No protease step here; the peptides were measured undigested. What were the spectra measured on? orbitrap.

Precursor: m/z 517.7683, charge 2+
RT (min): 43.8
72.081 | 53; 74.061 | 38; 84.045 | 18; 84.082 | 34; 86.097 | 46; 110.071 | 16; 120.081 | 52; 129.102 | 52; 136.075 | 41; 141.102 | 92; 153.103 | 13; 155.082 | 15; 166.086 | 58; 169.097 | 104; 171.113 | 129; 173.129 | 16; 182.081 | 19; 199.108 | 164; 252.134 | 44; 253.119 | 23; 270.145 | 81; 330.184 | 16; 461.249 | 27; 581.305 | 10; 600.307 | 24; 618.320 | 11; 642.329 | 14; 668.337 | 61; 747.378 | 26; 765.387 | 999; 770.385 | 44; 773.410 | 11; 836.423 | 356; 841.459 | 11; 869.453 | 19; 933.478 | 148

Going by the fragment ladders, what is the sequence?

The precursor has m/z 517.7683 and charge 2+, which gives a neutral mass of 1033.522 Da.

y ions in order from the C-terminus, measured from water plus a proton (19.018):
y1 166.086: +147.068 = F
y2 253.119: +87.033 = S
y(n) 581.305: +328.186 = a gap of unknown composition
y(n) 668.337: +87.032 = S
y(n) 765.387: +97.050 = P
y(n) 836.423: +71.036 = A
y(n) 933.478: +97.055 = P
Subtracting the last y ion from MH+: 101.05 = T

Series: b; read from: N-terminus; start: a proton (1.007):
b2 199.108: +198.101 = possibly P + T
b3 270.145: +71.037 = A
b(n) 869.453: +599.308 = a gap of unknown composition
Delta mass, final b ion to full peptide (MH+ minus water): 147.07 = F

Sequence with mass gaps: TPAPS<328.186>SF.

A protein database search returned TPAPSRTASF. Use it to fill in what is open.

RTA weighs 328.186, for the gap of 328.186.
The whole peptide comes to 1033.519 Da, against 1033.522 measured.

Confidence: very high, 99%
Ion assignments: 74.061 a1+ | 120.081 immonium F | 141.102 internal-PA-CO | 166.086 y1+ | 169.097 internal-PA | 171.113 a2+ | 199.108 b2+ | 252.134 b3-H2O+ | 253.119 y2+ | 270.145 b3+ | 581.305 y5+ | 600.307 internal-PSRTAS | 668.337 y6+ | 747.378 y7-H2O+ | 765.387 y7+ | 836.423 y8+ | 869.453 b9+ | 933.478 y9+